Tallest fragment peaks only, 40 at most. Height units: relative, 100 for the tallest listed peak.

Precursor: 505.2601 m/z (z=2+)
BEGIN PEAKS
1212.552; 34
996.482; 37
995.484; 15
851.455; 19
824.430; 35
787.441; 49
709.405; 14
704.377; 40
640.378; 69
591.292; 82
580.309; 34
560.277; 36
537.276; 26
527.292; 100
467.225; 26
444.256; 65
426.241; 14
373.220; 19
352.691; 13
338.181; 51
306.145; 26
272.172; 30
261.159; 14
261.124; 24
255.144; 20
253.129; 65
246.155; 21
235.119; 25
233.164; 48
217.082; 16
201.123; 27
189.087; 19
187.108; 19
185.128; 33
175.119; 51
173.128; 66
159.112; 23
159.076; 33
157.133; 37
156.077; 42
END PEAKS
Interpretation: SAFLM[Oxidation]ATPR
Conf.: firm
Chemical formula: C44H72N12O13S | Matched intensity: 42% | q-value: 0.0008 | Protein: 116 kDa U5 small nuclear ribonucleoprotein component (EFTUD2, Q15029) | Protein positions: 818-826 | Taxon: Homo sapiens | Neutral mass: 1008.506 Da | Termini: one end was not made by the enzyme | Order not shown by the fragments: S1-A2
Fragment annotation: 175.12 = y1, 272.17 = y2, 373.22 = y3, 444.26 = y4, 591.29 = y5, 704.38 = y6, 352.69 = y6++, 159.08 = b2, 306.15 = b3, 255.14 = y2-NH3, 527.29 = y5-CH4SO, 640.38 = y6-CH4SO, 787.44 = y7-CH4SO

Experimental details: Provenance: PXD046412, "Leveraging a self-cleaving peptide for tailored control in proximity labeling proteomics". In terms of species, the sample is from Homo sapiens. Conditions of this sample: material: cells; extract: streptavidin pull-down of biotinylated proteins. Protein cleavage by trypsin. Spectrometer: Q Exactive HF. Fragment peaks have been charge-reduced to 1+ wherever their charge could be determined.